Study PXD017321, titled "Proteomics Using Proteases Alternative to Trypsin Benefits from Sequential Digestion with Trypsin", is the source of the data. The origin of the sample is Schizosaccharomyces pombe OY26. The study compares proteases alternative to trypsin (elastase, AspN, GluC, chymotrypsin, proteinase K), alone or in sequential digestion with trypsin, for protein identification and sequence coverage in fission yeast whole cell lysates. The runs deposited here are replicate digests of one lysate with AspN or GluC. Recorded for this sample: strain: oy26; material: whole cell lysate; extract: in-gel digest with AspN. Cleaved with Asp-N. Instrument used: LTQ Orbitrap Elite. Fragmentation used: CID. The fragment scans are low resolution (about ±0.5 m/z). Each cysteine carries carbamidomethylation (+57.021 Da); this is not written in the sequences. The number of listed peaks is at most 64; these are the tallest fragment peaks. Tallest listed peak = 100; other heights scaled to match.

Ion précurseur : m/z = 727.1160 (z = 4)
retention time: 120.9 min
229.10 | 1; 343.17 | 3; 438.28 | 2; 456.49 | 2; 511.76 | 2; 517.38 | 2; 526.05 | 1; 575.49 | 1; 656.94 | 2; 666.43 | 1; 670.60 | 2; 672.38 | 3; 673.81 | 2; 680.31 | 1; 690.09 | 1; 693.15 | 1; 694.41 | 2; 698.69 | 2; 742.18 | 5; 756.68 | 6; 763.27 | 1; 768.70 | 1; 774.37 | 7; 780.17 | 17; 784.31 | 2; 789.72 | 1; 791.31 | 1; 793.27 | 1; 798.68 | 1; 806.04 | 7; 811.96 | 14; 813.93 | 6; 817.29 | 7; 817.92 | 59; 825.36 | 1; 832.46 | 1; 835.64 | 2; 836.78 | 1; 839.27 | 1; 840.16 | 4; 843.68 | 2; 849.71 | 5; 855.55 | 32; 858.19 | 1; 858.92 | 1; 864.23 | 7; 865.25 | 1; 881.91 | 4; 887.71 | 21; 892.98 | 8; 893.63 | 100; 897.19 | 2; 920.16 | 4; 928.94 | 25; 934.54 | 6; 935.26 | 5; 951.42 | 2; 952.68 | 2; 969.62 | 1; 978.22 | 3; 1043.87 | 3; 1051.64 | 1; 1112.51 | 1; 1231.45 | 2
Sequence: DLNILNHMVETNAEYLMELTNKTKA 0.99
PTMs: none | Calculated mass: 2904.4361 Da | Error: -0.4 ppm | Bonds covered: 8 of 24 | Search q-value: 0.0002 | Species: Schizosaccharomyces pombe | Order taken from the database: D1-N3, N6-H7, T11-N12, A13-A25
Peak assignments:
- y13++, 756.68
- y15++, 864.23
- y16++, 928.94
- y17++, 978.22
- y18++, 1043.87
- y20+++, 780.17
- b3, 343.17
- b4, 456.49
- b8-NH3, 934.54